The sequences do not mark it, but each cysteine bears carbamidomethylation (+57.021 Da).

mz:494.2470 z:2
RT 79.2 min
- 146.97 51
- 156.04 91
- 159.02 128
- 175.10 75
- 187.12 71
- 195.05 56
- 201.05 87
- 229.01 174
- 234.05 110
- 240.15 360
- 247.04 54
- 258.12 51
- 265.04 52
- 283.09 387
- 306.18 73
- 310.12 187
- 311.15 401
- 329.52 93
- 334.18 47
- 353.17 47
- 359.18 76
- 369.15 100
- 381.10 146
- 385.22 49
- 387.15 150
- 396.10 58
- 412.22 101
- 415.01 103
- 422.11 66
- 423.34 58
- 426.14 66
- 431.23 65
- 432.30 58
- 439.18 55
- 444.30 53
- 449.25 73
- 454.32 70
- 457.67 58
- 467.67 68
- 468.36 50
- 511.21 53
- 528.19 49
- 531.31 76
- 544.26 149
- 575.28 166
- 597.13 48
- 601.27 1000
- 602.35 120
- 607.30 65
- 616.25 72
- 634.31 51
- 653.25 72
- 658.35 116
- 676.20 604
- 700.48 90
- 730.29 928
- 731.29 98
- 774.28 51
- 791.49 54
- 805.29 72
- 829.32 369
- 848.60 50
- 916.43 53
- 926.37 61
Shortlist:
1. ASVEGYFSK, probability 0.99
Molecular formula: C45H66N10O15
Theoretical neutral mass: 986.4709 Da
Error: +8.6 ppm
Share of listed intensity explained: 49%
Cleavages seen: 8 of 8
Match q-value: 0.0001
Neutral mass: 986.479 Da
Stretches of unproven order: none
Peak assignments:
- 146.97 51 (y1)
- 156.04 91 (n/a)
- 159.02 128 (b2)
- 175.10 75 (n/a)
- 187.12 71 (n/a)
- 195.05 56 (n/a)
- 201.05 87 (n/a)
- 229.01 174 (n/a)
- 234.05 110 (y2)
- 240.15 360 (b3-H2O)
- 247.04 54 (n/a)
- 258.12 51 (b3)
- 265.04 52 (n/a)
- 283.09 387 (n/a)
- 306.18 73 (n/a)
- 310.12 187 (n/a)
- 311.15 401 (n/a)
- 329.52 93 (n/a)
- 334.18 47 (n/a)
- 353.17 47 (n/a)
- 359.18 76 (a4)
- 369.15 100 (b4-H2O)
- 381.10 146 (y3)
- 385.22 49 (n/a)
- 387.15 150 (b4)
- 396.10 58 (n/a)
- 412.22 101 (n/a)
- 415.01 103 (y7++)
- 422.11 66 (n/a)
- 423.34 58 (n/a)
- 426.14 66 (b5-H2O)
- 431.23 65 (n/a)
- 432.30 58 (n/a)
- 439.18 55 (n/a)
- 444.30 53 (b5)
- 449.25 73 (n/a)
- 454.32 70 (n/a)
- 457.67 58 (n/a)
- 467.67 68 (n/a)
- 468.36 50 (n/a)
- 511.21 53 (n/a)
- 528.19 49 (n/a)
- 531.31 76 (n/a)
- 544.26 149 (y4)
- 575.28 166 (n/a)
- 597.13 48 (n/a)
- 601.27 1000 (y5)
- 602.35 120 (y5 iso1)
- 607.30 65 (b6)
- 616.25 72 (n/a)
- 634.31 51 (n/a)
- 653.25 72 (n/a)
- 658.35 116 (n/a)
- 676.20 604 (n/a)
- 700.48 90 (n/a)
- 730.29 928 (y6)
- 731.29 98 (y6 iso1)
- 774.28 51 (n/a)
- 791.49 54 (n/a)
- 805.29 72 (n/a)
- 829.32 369 (y7)
- 848.60 50 (n/a)
- 916.43 53 (y8)
- 926.37 61 (n/a)

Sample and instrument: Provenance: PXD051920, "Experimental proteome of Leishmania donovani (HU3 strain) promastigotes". The specimen is from Leishmania donovani. Recorded for this sample: strain: HU3; material: promastigote cells; time: mid-logarithmic growth phase; medium: RPMI with 10% fetal bovine serum and hemin. The proteins underwent trypsin digestion. The mass spectrometer was LTQ Orbitrap Velos. Fragment tolerance: 0.5 m/z.